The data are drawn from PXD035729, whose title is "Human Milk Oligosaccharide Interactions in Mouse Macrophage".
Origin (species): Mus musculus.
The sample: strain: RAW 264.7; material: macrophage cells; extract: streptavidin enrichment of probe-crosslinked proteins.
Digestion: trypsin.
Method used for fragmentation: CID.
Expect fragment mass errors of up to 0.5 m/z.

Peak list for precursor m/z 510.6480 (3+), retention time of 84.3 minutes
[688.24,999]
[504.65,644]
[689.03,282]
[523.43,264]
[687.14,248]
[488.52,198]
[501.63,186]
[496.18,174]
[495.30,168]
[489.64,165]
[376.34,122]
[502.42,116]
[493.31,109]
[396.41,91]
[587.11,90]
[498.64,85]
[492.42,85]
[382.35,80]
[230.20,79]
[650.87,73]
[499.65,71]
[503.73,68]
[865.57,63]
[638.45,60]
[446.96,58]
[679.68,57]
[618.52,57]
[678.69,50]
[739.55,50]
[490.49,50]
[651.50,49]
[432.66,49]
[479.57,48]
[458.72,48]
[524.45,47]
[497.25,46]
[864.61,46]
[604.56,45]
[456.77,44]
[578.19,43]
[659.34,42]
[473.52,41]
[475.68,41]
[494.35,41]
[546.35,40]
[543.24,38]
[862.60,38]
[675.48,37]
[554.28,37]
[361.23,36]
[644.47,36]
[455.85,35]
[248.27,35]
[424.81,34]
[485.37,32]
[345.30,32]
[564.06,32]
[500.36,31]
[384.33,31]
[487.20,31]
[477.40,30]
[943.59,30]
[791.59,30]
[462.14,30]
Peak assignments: 376.34 = y1 +K[TMT6plex], 523.43 = y2 +F, 638.45 = y3 +D, 739.55 = y4 +T, 943.59 = y6 +GF, 644.47 = b2 +[TMT6plex]-K[TMT6plex]G, 791.59 = b3 +F, 396.41 = b3²⁺, 446.96 = b4²⁺ +T, 495.30 = b5-H2O²⁺, 524.45 = y2 isotope
Best match: [TMT6plex]-K[TMT6plex]GFTDFK[TMT6plex], very strong, 98%
Precursor mass error: -0.0 ppm
Protein: Beta-hexosaminidase subunit alpha (Hexa, P29416)
Residues: 342-348
Observed mass: 1528.922 Da
Residues the ladder does not order: none